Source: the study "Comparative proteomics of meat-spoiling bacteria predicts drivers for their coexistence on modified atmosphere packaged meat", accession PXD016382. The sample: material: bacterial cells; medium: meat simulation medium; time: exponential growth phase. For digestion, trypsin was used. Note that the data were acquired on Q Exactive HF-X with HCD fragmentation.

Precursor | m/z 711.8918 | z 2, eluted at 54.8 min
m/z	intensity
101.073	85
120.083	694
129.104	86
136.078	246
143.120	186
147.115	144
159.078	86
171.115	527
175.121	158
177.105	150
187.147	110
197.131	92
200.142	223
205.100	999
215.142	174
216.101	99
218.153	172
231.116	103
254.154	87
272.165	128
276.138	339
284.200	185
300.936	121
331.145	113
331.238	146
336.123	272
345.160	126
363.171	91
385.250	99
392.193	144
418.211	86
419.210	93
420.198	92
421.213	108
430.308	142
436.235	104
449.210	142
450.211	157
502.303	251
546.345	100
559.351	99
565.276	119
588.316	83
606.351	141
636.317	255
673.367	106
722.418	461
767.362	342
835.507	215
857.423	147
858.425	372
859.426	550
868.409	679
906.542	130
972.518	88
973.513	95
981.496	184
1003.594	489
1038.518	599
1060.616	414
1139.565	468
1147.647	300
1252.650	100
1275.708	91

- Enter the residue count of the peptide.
  The peptide is 14 residues long.

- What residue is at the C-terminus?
  Lysine, symbol K.

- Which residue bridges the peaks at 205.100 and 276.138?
  Taking the difference yields 71.038, in agreement with alanine (A), residue mass 71.037.

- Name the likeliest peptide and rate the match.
  FGASGPAIYEVLAK, secure

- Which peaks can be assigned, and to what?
  y1 = 147.115; y2 = 218.153; y3 = 331.238; y4 = 430.308; y5 = 559.351; y6 = 722.418; y7 = 835.507; y8 = 906.542; y9 = 1003.594; y9++ = 502.303; y10 = 1060.616; y11 = 1147.647; y13 = 1275.708; b2 = 205.100; b3 = 276.138; b4 = 363.171; b5 = 420.198; y1-H2O = 129.104; y2-H2O = 200.142; b4-H2O = 345.160; a2 = 177.105; int AS = 159.078; int GAS = 216.101; int PAIYEV = 673.367; F immonium = 120.083; Y immonium = 136.078
Looks chimeric with: VALTGLTMAENFR (2+, m/z 711.88): b2 = 171.115; y1 = 175.121; b3 = 284.200; b4 = 385.250; y3 = 436.235; y4 = 565.276; y5 = 636.317; y6 = 767.362; y7 = 868.409; y8 = 981.496; y9 = 1038.518; y10 = 1139.565; y11 = 1252.650